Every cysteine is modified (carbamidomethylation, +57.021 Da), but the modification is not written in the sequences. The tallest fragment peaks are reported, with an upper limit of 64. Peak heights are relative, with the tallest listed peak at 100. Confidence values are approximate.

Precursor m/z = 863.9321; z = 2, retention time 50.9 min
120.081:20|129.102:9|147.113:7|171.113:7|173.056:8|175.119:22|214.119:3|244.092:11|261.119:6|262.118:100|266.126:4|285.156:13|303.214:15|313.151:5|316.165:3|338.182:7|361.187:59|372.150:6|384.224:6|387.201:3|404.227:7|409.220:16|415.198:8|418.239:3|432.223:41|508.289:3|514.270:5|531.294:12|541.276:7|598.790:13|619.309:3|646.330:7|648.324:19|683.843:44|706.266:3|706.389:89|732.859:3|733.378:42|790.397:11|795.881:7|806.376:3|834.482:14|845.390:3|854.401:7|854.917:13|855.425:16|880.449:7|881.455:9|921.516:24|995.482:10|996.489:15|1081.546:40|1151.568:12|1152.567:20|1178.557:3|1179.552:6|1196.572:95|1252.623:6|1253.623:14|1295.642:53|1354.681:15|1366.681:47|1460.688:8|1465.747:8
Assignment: FNVAVDCSKPTVAYR (0.99)
PTMs: only the fixed ones; Elemental formula: C76H119N21O23S; Theoretical neutral mass: 1725.8508 Da; Precursor error: -0.7 ppm; Bonds covered: 13 of 14; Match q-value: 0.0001
Peaks accounted for: [(175.119, "y1"), (338.182, "y2"), (409.220, "y3"), (508.289, "y4"), (706.389, "y6"), (834.482, "y7"), (921.516, "y8"), (1081.546, "y9"), (541.276, "y9++"), (1196.572, "y10"), (598.790, "y10++"), (1295.642, "y11"), (648.324, "y11++"), (1366.681, "y12"), (683.843, "y12++"), (1465.747, "y13"), (733.378, "y13++"), (790.397, "y14++"), (262.118, "b2"), (361.187, "b3"), (432.223, "b4"), (531.294, "b5"), (1178.557, "y10-H2O"), (1179.552, "y10-NH3"), (415.198, "b4-NH3"), (514.270, "b5-NH3"), (404.227, "a4"), (855.425, "precursor-NH3++"), (171.113, "internal VA"), (214.119, "internal NV"), (285.156, "internal NVA"), (384.224, "internal NVAV"), (120.081, "F immonium")]

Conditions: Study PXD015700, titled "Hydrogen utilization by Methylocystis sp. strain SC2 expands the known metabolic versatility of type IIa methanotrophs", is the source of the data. organism=Methylocystis hydrogenophila. Recorded for this sample: strain: SC2; material: cells. The digesting enzyme was trypsin. Spectra were acquired on Q Exactive.